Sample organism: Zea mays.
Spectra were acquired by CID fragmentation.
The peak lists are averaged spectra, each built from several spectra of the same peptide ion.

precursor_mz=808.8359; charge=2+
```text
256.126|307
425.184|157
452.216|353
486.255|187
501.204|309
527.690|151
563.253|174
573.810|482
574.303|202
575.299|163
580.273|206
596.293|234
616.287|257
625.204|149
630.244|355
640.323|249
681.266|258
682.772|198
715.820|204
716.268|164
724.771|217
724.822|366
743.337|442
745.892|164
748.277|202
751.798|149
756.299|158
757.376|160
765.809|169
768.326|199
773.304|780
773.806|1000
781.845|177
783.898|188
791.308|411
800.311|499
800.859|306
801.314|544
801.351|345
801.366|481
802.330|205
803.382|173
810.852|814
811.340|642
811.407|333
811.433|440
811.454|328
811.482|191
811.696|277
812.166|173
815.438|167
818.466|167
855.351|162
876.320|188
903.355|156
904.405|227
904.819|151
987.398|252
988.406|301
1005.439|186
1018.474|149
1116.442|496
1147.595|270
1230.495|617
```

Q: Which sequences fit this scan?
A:
1. APSMNEDEYQNYR (prob. 0.99)

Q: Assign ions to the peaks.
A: b3 256.126, y3 452.216, b5 501.204, y4-17 563.253, y4 580.273, b6 630.244, y10^2 681.266, y11-17^2 716.268, y11^2 724.771, y5 743.337, y12^2 773.304, y12^2 M+1 773.806, precursor-17^2 800.311, y6-17 855.351, y7 987.398, y7 M+1 988.406, y8 1116.442, y9 1230.495

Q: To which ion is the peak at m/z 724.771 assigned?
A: mz=724.771; ion=y11^2; description=the last 11 residues (SMNEDEYQNYR), charge 2+

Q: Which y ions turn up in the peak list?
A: y3, y4, y5, y7, y8, y9, y10, y11 and y12.